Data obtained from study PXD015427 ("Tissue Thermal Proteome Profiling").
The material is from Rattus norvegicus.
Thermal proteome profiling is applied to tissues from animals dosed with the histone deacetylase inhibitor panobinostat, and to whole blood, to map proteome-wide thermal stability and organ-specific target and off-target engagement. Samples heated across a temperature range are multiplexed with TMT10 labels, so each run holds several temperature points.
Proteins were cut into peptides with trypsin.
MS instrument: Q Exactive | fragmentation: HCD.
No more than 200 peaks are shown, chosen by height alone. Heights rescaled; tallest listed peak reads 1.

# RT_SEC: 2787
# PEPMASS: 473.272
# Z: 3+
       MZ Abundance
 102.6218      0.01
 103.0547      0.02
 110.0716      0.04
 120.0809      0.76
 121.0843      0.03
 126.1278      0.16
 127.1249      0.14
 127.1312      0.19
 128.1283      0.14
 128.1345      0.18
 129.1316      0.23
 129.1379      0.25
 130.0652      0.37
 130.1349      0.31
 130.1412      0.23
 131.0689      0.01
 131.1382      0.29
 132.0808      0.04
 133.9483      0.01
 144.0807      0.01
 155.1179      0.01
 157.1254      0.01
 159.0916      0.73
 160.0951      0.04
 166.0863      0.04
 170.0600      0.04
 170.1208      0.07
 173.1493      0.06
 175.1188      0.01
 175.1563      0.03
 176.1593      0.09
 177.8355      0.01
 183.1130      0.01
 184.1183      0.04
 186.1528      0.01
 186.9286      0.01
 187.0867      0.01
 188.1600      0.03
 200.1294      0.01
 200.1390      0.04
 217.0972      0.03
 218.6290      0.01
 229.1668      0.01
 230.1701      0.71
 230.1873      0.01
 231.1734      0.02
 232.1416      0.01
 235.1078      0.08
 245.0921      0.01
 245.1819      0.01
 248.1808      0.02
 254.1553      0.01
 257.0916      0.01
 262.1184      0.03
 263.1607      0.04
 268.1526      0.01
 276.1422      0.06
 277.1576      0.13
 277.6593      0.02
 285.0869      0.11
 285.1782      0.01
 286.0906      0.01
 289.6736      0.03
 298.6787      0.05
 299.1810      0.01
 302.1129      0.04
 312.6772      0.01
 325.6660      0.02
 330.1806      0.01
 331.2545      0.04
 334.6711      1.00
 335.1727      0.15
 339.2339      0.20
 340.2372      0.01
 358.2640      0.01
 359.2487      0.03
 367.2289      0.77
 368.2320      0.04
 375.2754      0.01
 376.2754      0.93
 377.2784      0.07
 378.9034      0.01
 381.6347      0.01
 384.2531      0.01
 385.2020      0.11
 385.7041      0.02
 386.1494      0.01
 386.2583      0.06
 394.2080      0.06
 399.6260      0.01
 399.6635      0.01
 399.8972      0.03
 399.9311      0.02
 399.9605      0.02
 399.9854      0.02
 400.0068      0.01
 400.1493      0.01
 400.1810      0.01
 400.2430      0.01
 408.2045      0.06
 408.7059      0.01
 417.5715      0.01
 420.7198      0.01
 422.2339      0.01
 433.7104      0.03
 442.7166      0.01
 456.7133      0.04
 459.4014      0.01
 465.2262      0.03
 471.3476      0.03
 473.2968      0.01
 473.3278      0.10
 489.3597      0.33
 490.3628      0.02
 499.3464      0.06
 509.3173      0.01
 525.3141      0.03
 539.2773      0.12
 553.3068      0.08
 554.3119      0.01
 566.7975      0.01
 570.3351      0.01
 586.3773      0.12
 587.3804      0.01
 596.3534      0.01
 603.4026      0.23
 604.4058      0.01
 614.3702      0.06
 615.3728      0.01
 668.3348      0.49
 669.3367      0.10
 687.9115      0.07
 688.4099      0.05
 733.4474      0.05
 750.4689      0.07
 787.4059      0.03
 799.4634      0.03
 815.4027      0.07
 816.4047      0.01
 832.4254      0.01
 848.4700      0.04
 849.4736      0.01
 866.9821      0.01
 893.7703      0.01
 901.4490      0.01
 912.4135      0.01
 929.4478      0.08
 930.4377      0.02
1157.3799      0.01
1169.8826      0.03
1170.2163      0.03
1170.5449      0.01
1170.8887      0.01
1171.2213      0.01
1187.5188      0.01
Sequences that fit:
  (+229.16)-HWDFNIK(+229.16): near certain
PTMs: a TMT 6/10/11-plex tag on the N-terminus and a TMT 6/10/11-plex tag on K7 | Elemental formula: C62[13C]8H102N14[15N]2O15 | Monoisotopic mass: 1416.7920 Da | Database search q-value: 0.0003 | Precursor neutral mass: 1416.794 Da | Residues the ladder does not order: none
Ions assigned: 110.0716: imm(H); 120.0809: imm(F); 121.0843: imm(F) 13C; 126.1278: reporter; 127.1249: reporter; 127.1312: reporter; 128.1283: reporter; 128.1345: reporter; 129.1316: reporter; 129.1379: reporter; 130.1349: reporter; 130.1412: reporter; 131.1382: reporter; 159.0916: imm(W); 160.0951: imm(W) 13C; 184.1183: b1^2; 230.1701: tag ion; 231.1734: tag ion 13C; 245.1819: y2^2; 262.1184: int(FN); 268.1526: b2-18^2; 277.1576: b2^2; 277.6593: b2^2 13C; 302.1129: int(WD); 325.6660: b3-18^2; 334.6711: b3^2; 335.1727: b3^2 13C; 339.2339: a1; 340.2372: a1 13C; 358.2640: y1-18; 359.2487: y1-17; 367.2289: b1; 368.2320: b1 13C; 376.2754: y1; 377.2784: y1 13C; 408.2045: b4^2; 408.7059: b4^2 13C; 456.7133: b5-17^2; 465.2262: b5^2; 471.3476: y2-18; 489.3597: y2; 490.3628: y2 13C; 525.3141: a2; 553.3068: b2; 554.3119: b2 13C; 586.3773: y3-17; 587.3804: y3-17 13C; 603.4026: y3; 604.4058: y3 13C; 668.3348: b3; 669.3367: b3 13C; 733.4474: y4-17; 750.4689: y4; 787.4059: a4; 815.4027: b4; 816.4047: b4 13C; 848.4700: y5-17; 849.4736: y5-17 13C; 901.4490: a5; 912.4135: b5-17; 929.4478: b5